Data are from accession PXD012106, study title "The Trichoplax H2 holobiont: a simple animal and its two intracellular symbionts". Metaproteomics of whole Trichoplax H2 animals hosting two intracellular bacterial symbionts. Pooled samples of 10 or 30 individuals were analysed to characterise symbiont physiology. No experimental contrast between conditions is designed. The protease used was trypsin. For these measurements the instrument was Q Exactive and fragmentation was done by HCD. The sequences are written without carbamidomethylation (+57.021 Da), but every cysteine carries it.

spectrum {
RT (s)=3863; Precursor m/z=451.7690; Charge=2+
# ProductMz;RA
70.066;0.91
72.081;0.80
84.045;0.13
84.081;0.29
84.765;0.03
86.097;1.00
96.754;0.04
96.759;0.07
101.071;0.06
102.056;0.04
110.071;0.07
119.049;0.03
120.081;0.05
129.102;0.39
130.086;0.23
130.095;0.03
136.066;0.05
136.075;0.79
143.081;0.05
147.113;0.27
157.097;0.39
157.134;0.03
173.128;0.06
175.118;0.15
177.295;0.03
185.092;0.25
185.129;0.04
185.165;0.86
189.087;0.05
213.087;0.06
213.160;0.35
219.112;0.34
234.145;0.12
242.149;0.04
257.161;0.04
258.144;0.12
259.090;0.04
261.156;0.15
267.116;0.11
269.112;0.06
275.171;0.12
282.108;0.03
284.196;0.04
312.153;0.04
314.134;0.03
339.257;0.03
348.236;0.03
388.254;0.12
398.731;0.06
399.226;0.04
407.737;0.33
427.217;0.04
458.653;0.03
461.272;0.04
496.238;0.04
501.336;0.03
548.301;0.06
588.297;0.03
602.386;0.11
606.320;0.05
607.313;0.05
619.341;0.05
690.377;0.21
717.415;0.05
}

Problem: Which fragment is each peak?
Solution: y1 +K (147.11), y2 +N (261.16), y4 +SL (461.27), y5 +S (548.30), y6 +A (619.34), y7 +A (690.38), b2 +VL (213.16), b3 +A (284.20), y1-H2O (129.10), y1-NH3 (130.09), a2 (185.17), Imm-V (72.08), Imm-K-NH3 (84.08), Imm-L/I (86.10)

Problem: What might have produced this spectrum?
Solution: VLAASSLNK - 99%

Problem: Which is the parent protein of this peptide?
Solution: Choline/carnitine acyltransferase domain-containing protein (TRIADDRAFT_50581, B3S2C0, Trichoplax adhaerens), residues 429 to 437.

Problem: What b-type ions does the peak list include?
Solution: b2 and b3.